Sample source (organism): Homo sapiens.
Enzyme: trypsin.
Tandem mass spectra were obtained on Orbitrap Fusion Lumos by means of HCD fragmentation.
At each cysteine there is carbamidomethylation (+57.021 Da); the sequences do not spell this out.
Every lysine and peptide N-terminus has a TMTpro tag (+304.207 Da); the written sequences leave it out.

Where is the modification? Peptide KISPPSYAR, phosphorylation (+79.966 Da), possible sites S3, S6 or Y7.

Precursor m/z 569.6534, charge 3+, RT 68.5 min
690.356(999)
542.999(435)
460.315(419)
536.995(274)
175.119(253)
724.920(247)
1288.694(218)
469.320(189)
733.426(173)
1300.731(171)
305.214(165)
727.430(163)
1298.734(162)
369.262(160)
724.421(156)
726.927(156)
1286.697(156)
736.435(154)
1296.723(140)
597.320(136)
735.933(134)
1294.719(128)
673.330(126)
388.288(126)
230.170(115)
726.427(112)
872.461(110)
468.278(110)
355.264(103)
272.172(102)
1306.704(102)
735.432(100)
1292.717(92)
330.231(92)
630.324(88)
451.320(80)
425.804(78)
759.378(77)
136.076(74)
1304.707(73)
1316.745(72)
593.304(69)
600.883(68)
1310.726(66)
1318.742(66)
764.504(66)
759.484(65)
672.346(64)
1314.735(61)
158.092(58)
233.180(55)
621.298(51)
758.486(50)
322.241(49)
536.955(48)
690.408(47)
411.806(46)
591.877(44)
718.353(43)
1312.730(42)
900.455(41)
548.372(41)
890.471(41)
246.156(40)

The position is S3, as in KIS[+79.9663]PPSYAR. On the basis of y5 at 593.304 and y6 at 690.356, the site that fits is S3, not S6. Supporting ion data: y5 at 593.304, y6 at 690.356 and b6 at 1298.734. Fit: S3, not Y7.

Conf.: very high
Annotation:
* 136.08 = Y immonium
* 158.09 = y1-NH3
* 175.12 = y1
* 246.16 = y2
* 305.21 = cleaved tag
* 369.26 = b1²⁺
* 425.80 = b2²⁺
* 460.32 = b3-H3PO4²⁺
* 537.00 = precursor-H3PO4³⁺
* 593.30 = y5
* 600.88 = b6-H3PO4²⁺
* 672.35 = y6-H2O
* 673.33 = y6-NH3
* 690.36 = y6
* 759.38 = y7-H3PO4
* 872.46 = y8-H3PO4
* 1298.73 = b6